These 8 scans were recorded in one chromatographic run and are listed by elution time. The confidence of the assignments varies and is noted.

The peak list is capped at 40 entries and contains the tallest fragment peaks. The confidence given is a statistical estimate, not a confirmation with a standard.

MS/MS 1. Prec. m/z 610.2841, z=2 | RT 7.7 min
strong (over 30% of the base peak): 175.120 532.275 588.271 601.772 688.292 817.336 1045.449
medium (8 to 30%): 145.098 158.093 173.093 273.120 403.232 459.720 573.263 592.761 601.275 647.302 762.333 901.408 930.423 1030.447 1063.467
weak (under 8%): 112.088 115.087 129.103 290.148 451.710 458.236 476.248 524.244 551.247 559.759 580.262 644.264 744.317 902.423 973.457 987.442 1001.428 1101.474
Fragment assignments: no assignments
Putative peptide: unassigned

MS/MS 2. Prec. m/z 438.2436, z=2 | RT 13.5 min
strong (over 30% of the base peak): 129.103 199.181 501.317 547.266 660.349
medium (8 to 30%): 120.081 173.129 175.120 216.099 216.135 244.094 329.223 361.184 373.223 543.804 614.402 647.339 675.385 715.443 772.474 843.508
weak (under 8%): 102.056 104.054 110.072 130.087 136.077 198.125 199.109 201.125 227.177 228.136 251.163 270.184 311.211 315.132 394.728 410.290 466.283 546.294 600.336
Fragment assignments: 175.120 (y1 +R), 361.184 (y3 +GE), 547.266 (y4 +W), 660.349 (y5 +L), 394.728 (y6 2+ +K), 216.135 (b2 +SK), 329.223 (b3 +L), 198.125 (b2-H2O), 199.109 (b2-NH3), 311.211 (b3-H2O), 102.056 (E immonium)
Putative peptide: SKLWGER
Probability correct: 90%
Also possible: n/a
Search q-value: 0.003

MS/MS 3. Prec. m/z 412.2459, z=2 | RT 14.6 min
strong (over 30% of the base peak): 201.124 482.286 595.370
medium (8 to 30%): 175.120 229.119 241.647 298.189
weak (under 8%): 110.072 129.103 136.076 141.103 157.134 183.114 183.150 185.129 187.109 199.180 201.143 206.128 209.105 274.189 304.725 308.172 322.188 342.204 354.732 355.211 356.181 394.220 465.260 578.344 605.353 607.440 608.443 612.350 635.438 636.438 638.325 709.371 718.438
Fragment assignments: 175.120 (y1 +R), 274.189 (y2 +V), 482.286 (y4 +AH), 241.647 (y4 2+), 595.370 (y5 +I), 298.189 (y5 2+), 354.732 (y6 2+ +L), 229.119 (b2 +DL), 342.204 (b3 +I), 394.220 (y3-NH3), 465.260 (y4-NH3), 578.344 (y5-NH3), 201.124 (a2), 157.134 (int(IA-CO)), 185.129 (int(IA)), 209.105 (int(AH)), 308.172 (int(AHV)), 322.188 (int(IAH)), 110.072 (H immonium)
Putative peptide: DLIAHVR
Probability correct: 80%
Also possible: anything else [20%]

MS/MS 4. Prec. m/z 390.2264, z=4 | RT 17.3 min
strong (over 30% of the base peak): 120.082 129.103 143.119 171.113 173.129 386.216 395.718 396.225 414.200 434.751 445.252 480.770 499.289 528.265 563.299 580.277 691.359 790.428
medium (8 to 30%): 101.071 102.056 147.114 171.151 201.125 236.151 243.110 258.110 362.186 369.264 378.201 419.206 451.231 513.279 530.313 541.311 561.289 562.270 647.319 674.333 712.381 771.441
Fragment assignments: 147.114 (y1 +K), 563.299 (y4 +ERM), 691.359 (y5 +Q), 790.428 (y6 +V), 395.718 (y6 2+), 445.252 (y7 2+ +V), 480.770 (y8 2+ +A), 499.289 (b5), 129.103 (y1-H2O), 674.333 (y5-NH3), 258.110 (int(DAA)), 513.279 (int(VQER)), 101.071 (Q immonium), 102.056 (E immonium)
Putative peptide: LKDAAVAVVQERMK
Probability correct: 99%
Also possible: n/a
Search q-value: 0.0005

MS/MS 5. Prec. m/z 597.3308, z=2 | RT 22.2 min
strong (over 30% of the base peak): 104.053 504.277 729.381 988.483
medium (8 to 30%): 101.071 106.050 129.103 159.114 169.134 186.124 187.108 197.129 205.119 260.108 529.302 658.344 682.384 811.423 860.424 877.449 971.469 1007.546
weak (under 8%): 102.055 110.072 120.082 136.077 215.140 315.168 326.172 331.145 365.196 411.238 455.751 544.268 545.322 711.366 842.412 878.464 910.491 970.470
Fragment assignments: no assignments
Putative peptide: not identified

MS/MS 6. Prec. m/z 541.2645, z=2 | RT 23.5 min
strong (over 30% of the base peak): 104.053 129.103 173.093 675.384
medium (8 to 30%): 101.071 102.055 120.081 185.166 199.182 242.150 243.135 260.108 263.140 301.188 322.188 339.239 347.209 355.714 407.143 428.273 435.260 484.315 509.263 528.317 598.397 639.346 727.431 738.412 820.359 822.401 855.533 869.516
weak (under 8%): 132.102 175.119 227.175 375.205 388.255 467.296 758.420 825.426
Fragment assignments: no assignments
Putative peptide: unknown

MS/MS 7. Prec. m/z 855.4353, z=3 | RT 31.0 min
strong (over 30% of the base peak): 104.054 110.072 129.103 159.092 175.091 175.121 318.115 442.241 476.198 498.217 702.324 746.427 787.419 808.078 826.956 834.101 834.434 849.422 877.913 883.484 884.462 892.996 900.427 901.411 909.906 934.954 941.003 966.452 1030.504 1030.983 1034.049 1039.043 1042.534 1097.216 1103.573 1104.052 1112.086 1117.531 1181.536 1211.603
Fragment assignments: no assignments
Putative peptide: no confident match

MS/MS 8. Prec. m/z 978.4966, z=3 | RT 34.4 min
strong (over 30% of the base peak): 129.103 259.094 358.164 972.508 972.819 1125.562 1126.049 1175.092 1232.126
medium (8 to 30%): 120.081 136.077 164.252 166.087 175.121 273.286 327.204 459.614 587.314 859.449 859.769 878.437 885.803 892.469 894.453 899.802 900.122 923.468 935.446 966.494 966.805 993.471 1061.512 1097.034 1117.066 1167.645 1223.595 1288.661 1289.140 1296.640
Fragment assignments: no assignments
Putative peptide: none found

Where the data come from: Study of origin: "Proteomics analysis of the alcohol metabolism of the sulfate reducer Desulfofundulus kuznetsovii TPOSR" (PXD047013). Sample organism: Desulfofundulus sp. TPOSR. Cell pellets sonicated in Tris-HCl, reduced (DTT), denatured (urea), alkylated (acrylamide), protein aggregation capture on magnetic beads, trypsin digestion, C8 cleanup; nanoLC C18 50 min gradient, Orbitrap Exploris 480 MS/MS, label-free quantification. Protease used: trypsin. The spectra come from Orbitrap Exploris 480, and fragmentation was by HCD.